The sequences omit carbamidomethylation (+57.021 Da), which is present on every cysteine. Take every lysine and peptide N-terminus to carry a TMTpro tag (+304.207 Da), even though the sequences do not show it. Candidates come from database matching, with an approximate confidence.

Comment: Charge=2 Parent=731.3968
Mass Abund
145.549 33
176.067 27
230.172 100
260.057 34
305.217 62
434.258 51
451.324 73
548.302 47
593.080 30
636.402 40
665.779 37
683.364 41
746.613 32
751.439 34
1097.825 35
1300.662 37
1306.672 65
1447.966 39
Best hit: ENYDNAK
Certainty: 0.98
Formula: C51[13C]14H102N12[15N]4O21; Bond coverage: 4 of 6; Source protein: Attractin (Atrn, Q9WU60)
Explained peaks: whole tag 305.217 | b(1) 434.258 | y(1) 451.324 | b(2) 548.302 | y(3) 636.402 | a(3) 683.364

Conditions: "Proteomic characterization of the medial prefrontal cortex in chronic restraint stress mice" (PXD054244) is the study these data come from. Sample source (organism): Mus musculus. Experimental condition: material: medial prefrontal cortex. The sample was digested using trypsin. Instrument: Orbitrap Fusion Lumos.